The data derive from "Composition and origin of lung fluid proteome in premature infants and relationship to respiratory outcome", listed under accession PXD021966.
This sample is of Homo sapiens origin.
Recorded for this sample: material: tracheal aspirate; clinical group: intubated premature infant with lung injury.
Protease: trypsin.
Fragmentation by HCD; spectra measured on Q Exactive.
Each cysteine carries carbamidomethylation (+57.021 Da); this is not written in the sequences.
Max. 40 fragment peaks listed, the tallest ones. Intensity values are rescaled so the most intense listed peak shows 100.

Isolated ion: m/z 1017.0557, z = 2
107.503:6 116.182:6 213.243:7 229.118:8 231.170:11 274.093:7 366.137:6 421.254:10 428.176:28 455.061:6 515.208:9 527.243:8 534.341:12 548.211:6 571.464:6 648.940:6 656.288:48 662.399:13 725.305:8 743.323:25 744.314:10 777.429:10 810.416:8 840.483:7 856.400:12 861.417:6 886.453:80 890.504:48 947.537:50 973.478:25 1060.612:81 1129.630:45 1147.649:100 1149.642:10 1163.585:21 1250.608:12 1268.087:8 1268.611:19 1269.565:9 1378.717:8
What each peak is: 231.170 [y_2]; 886.453 [y_9]; 973.478 [y_10]; 421.254 [b_4]; 534.341 [b_5]; 662.399 [b_6]; 777.429 [b_7]; 890.504 [b_8]; 947.537 [b_9]; 1060.612 [b_10]; 1147.649 [b_11]; 1129.630 [b_11-H2O]; 229.118 [internal-DL]; 428.176 [internal-PGASD]; 527.243 [internal-PGASDV]
Proposed sequence: VHAILQDLGLSPGASDVELV
Estimated confidence: 0.90
Modifications: none; Formula: C90H149N23O30; Calculated mass: 2032.0841 Da; Error: +6.3 ppm; Explained intensity: 66%; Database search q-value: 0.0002; Species: Homo sapiens; Order not shown by the fragments: V1-I4, P12-E18, L19-V20